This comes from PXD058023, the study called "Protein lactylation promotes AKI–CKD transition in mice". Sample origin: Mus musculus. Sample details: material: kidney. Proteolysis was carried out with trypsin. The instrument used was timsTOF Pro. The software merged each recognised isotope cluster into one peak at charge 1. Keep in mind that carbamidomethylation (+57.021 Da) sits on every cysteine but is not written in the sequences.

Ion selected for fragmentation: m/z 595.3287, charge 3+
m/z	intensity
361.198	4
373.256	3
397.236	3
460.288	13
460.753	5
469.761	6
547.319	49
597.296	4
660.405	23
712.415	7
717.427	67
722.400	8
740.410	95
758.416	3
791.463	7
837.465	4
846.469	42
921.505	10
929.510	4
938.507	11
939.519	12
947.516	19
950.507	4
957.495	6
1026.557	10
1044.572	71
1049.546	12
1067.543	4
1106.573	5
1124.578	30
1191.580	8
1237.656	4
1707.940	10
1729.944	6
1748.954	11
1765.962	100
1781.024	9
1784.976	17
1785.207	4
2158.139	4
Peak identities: {"b3-H2O": 361.198, "y3": 373.256, "y4": 460.288, "b7-H2O++": 460.753, "b7++": 469.761, "y5": 547.319, "y6": 660.405, "a5": 712.415, "y7": 717.427, "b5-H2O": 722.400, "b5": 740.410, "y13-H2O++": 758.416, "b6": 837.465, "y8": 846.469, "y9-H2O": 929.510, "b7": 938.507, "b7 iso1": 939.519, "y9": 947.516, "y10-H2O": 1026.557, "y10": 1044.572, "b8-H2O": 1049.546, "b8": 1067.543, "b9-H2O": 1106.573, "b9": 1124.578, "b10": 1237.656}
Match: HLQK[+86.0368]FPTEGLSSVVR
Certainty: 0.90
Not ruled out: n/a
PTMs: hydroxyisobutyrylation on K4
Chemical formula: C80H130N22O24
Calculated monoisotopic mass: 1782.9628 Da
Mass error: +0.8 ppm
Explained intensity: 72%
Backbone bonds with an ion: 8 of 14
Observed mass: 1782.964 Da
Order not fixed by the main ion series: H1-F5, V13-R15